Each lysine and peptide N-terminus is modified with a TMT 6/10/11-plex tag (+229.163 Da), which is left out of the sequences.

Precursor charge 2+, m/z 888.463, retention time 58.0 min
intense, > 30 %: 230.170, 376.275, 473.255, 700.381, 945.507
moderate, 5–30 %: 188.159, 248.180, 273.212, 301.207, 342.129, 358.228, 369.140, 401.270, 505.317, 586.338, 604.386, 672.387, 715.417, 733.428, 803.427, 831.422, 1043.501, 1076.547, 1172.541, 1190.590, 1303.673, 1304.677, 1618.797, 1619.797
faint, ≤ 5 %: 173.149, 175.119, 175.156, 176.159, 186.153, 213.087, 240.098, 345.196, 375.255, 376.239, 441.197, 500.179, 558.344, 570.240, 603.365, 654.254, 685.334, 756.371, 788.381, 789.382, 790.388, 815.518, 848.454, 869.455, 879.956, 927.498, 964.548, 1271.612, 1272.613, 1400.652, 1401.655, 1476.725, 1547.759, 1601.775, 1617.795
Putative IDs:
1) AGDINMPDEVEK	almost certain
PTMs: only the fixed ones
Chemical formula: C70[13C]8H128N16[15N]2O26S
Bonds covered: 11 of 11
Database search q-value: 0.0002
Organism: Drosophila melanogaster
Precursor neutral mass: 1774.911 Da
Matched peaks: 213.087 int PD | 230.170 tag ion | 273.212 a1 | 301.207 b1 | 342.129 int PDE | 358.228 b2 | 376.275 y1 | 441.197 int PDEV | 473.255 b3 | 505.317 y2 | 558.344 a4 | 570.240 int PDEVE | 586.338 b4 | 604.386 y3 | 672.387 a5 | 700.381 b5 | 715.417 y4-H2O | 733.428 y4 | 803.427 a6 | 831.422 b6 | 848.454 y5 | 879.956 prec-NH3++ | 927.498 y6-H2O | 945.507 y6 | 1043.501 b8 | 1076.547 y7 | 1172.541 b9 | 1190.590 y8 | 1271.612 b10 | 1272.613 b10 isotope | 1303.673 y9 | 1304.677 y9 isotope | 1400.652 b11 | 1401.655 b11 isotope

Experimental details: Source organism: Drosophila melanogaster. Proteolysis: trypsin. These are HCD spectra acquired on Orbitrap Fusion.